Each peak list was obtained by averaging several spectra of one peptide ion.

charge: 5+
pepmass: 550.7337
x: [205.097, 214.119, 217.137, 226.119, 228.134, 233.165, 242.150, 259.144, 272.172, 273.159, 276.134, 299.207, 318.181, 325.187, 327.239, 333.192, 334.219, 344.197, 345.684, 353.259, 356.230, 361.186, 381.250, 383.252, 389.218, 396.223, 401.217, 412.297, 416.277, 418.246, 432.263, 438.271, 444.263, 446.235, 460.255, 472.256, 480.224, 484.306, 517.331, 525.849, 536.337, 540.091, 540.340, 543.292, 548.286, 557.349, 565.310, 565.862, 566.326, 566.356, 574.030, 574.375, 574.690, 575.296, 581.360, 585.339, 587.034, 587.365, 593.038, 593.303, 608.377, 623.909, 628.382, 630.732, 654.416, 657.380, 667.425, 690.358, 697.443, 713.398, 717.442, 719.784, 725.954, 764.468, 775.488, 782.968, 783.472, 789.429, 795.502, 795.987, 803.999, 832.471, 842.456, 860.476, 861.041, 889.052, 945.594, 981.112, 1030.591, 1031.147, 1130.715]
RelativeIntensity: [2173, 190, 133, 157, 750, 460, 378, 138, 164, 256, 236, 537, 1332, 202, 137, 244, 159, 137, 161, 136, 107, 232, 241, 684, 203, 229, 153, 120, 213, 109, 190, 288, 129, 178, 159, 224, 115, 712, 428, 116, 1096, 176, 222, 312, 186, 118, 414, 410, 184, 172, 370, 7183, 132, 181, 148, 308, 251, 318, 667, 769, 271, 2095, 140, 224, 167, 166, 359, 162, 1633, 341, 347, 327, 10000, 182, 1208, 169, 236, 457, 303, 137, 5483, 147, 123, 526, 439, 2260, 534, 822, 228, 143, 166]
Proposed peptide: GFLFGAPVALGLGVGFVPVRKPGKLPR
Match confidence: 99%
Chemical formula: C133H213N35O28; Backbone bonds with an ion: 17 of 26
Matched peaks: 205.097 -> b2; 214.119 -> int. GVG; 226.119 -> int. GAP; 228.134 -> int. GLG; 242.150 -> int. ALG; 272.172 -> y2; 276.134 -> int. FGA; 299.207 -> int. GKL; 318.181 -> b3; 325.187 -> int. GAPV; 334.219 -> y6++; 344.197 -> int. FVP; 361.186 -> int. GVGF; 381.250 -> int. PVAL; 383.252 -> y10+++; 389.218 -> int. LFGA; 401.217 -> int. GFVP; 416.277 -> y11+++; 438.271 -> int. PVALG; 484.306 -> y13+++; 517.331 -> y14+++; 525.849 -> y9++; 536.337 -> y15+++; 565.310 -> a6; 565.862 -> y10-NH3++; 566.356 -> y10-NH3++ isotope; 574.030 -> y16+++; 574.375 -> y10++; 575.296 -> b6-H2O; 593.038 -> y17+++; 593.303 -> b6; 623.909 -> y11++; 630.732 -> y18+++; 654.416 -> y19+++; 667.425 -> y6; 690.358 -> b7; 697.443 -> y12++; 717.442 -> y13-NH3++; 719.784 -> y21+++; 725.954 -> y13++; 775.488 -> y14++; 789.429 -> b8; 803.999 -> y15++; 842.456 -> b9-H2O; 889.052 -> y17++; 945.594 -> y18++; 981.112 -> y19++; 1130.715 -> y10-NH3

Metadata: The sample under study is from Escherichia coli. Peptide fragmentation: HCD.